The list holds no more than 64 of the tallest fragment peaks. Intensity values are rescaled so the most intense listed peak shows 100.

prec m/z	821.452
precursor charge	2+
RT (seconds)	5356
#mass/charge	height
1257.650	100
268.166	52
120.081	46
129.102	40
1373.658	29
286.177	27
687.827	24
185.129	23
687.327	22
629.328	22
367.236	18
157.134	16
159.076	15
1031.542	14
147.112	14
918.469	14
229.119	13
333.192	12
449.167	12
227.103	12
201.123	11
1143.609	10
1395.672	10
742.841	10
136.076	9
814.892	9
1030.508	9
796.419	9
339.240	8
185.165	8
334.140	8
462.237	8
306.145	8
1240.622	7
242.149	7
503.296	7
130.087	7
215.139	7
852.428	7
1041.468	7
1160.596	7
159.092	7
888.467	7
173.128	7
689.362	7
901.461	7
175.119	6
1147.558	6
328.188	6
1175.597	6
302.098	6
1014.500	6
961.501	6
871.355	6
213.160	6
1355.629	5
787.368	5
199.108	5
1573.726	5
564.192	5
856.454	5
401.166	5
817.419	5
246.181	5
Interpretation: ALTVPELTQQVFD(-18.01)AK
Conf.: 85%
PTMs: dehydration on D13
Calculated mass: 1640.8774 Da
Backbone bonds with an ion: 9 of 14
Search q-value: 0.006
Species: Homo sapiens
Assignments:
| m/z | ion |
|---|---|
| 120.08 | Imm-F |
| 129.10 | y1-H2O |
| 130.09 | y1-NH3 |
| 147.11 | y1 |
| 157.13 | a2 |
| 185.13 | b2 |
| 199.11 | internal PE-CO |
| 201.12 | y2-NH3 |
| 215.14 | internal LT |
| 227.10 | internal PE |
| 268.17 | b3-H2O |
| 286.18 | b3 |
| 367.24 | b4-H2O |
| 462.24 | y4 |
| 629.33 | y11++ |
| 689.36 | y6 |
| 817.42 | y7 |
| 918.47 | y8 |
| 1160.60 | y10 |
| 1240.62 | y11-NH3 |
| 1257.65 | y11 |

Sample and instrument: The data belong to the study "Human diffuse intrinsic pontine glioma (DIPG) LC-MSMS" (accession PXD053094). The specimen is from Homo sapiens. Sample details: material: anti-Flag immunoprecipitate from whole-cell lysate; extract: Flag affinity pull-down, SDS-PAGE gel bands. Proteolysis: trypsin. Fragmentation: HCD; instrument: Q Exactive HF.